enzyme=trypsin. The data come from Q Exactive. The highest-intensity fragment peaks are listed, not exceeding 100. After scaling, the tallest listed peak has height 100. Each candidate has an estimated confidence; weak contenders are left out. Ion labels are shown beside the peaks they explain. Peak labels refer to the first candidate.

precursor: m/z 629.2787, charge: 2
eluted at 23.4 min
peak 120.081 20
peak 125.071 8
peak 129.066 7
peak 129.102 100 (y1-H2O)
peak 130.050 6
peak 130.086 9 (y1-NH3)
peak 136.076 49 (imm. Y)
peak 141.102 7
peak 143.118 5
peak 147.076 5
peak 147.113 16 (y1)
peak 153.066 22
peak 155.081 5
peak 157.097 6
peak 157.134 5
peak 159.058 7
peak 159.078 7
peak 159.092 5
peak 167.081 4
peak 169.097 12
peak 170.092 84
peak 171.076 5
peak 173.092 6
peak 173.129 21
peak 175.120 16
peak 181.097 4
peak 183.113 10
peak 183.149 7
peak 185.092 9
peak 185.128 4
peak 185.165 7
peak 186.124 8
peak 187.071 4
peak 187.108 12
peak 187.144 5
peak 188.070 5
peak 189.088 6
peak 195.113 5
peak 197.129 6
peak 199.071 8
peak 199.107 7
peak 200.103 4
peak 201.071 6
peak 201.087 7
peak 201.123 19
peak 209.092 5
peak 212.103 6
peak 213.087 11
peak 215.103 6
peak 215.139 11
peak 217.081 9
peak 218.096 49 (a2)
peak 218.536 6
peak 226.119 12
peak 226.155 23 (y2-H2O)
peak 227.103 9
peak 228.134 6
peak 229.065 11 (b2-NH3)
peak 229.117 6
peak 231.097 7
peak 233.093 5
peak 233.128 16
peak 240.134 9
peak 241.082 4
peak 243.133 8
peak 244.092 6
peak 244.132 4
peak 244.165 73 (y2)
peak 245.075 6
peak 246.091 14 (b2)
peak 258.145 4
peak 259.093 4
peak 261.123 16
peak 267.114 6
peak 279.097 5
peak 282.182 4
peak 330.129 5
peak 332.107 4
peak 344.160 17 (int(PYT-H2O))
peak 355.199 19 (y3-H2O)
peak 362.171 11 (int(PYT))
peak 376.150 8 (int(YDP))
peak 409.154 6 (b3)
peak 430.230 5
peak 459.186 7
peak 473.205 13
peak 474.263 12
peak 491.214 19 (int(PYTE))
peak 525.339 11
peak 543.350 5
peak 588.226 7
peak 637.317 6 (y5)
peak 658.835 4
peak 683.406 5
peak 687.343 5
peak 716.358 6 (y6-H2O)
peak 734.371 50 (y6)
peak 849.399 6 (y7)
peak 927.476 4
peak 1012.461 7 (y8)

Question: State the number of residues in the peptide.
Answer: Length: 10 residues.

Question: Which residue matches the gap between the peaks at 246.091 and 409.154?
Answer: The match is tyrosine (Y): gap 163.063, residue mass 163.063.

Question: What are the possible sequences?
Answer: NMYDPYTEPK
ID confidence: near certain

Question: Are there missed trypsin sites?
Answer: None.

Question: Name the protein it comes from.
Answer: Malic enzyme (AA0117_g6296, A0A177DBV6, Alternaria alternata), residues 540 to 549.

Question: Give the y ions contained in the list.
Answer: y1, y2, y5, y6, y7 and y8.

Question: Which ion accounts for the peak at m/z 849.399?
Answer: The annotation at m/z 849.399 is y7, which stands for the last 7 residues (DPYTEPK), charge 1+.